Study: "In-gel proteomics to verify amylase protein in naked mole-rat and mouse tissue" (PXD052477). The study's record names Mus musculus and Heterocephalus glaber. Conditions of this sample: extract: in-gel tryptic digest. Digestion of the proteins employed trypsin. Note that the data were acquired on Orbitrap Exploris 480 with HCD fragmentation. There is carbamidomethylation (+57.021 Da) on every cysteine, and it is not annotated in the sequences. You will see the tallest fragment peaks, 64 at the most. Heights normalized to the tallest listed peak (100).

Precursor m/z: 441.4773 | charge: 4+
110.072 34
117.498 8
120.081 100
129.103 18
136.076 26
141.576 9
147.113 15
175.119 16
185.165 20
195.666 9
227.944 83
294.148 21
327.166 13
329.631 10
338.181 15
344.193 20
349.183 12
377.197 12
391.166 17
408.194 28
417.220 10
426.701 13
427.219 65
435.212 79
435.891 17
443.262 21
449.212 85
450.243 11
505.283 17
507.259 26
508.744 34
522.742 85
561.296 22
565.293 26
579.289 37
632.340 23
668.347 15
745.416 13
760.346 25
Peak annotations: {"147.113": "y1 +K", "294.148": "y2 +M[Oxidation]", "408.194": "y3 +N", "507.259": "y4 +V", "760.346": "b5", "449.212": "b6 2+ +H", "522.742": "b7 2+ +F", "579.289": "b8 2+ +L", "129.103": "y1-H2O", "344.193": "y3-CH4SO", "391.166": "y3-NH3", "443.262": "y4-CH4SO", "110.072": "H immonium", "120.081": "F immonium"}
Proposed peptide: FREW[Trp->Kynurenin]HHFLVVNM[Oxidation]K
Probability correct: 80%
Also possible: none